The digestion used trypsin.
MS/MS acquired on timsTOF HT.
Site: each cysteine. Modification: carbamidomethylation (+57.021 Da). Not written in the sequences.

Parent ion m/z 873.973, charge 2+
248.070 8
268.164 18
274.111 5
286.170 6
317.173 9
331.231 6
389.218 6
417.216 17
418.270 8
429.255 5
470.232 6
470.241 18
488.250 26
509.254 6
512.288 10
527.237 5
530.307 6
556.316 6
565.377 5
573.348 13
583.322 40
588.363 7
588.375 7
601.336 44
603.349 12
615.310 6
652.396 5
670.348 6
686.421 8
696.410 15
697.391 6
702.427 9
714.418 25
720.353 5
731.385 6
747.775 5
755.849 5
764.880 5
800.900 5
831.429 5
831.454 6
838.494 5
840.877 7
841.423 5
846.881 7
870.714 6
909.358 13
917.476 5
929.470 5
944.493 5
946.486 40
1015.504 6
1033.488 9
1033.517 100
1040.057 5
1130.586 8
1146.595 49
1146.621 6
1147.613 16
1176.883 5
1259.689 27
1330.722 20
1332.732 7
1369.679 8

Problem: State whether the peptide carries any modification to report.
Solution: No, nothing to report.

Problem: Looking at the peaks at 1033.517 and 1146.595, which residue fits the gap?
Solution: They sit 113.078 apart, and that matches leucine or isoleucine (L/I) (residue mass 113.084).

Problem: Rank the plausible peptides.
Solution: ATIMALLSDENGLSIAK
Conf.: very high
Runners-up: none close

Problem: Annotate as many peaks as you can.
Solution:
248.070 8 n/a
268.164 18 b3-H2O
274.111 5 n/a
286.170 6 b3
317.173 9 n/a
331.231 6 y3
389.218 6 n/a
417.216 17 b4
418.270 8 y4
429.255 5 int(IMAL)
470.232 6 n/a
470.241 18 b5-H2O
488.250 26 b5
509.254 6 n/a
512.288 10 n/a
527.237 5 n/a
530.307 6 n/a
556.316 6 n/a
565.377 5 n/a
573.348 13 n/a
583.322 40 b6-H2O
588.363 7 n/a
588.375 7 y6
601.336 44 b6
603.349 12 n/a
615.310 6 n/a
652.396 5 n/a
670.348 6 n/a
686.421 8 n/a
696.410 15 b7-H2O
697.391 6 n/a
702.427 9 y7
714.418 25 b7
720.353 5 n/a
731.385 6 y14++
747.775 5 n/a
755.849 5 n/a
764.880 5 n/a
800.900 5 n/a
831.429 5 n/a
831.454 6 y8
838.494 5 n/a
840.877 7 n/a
841.423 5 n/a
846.881 7 n/a
870.714 6 n/a
909.358 13 n/a
917.476 5 n/a
929.470 5 y9-NH3
944.493 5 n/a
946.486 40 y9
1015.504 6 y10-H2O
1033.488 9 n/a
1033.517 100 y10
1040.057 5 n/a
1130.586 8 n/a
1146.595 49 y11
1146.621 6 n/a
1147.613 16 n/a
1176.883 5 n/a
1259.689 27 y12
1330.722 20 y13
1332.732 7 n/a
1369.679 8 n/a

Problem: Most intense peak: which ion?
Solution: What appears at m/z 1033.517 is y10, namely the last 10 residues (SDENGLSIAK), charge 1+.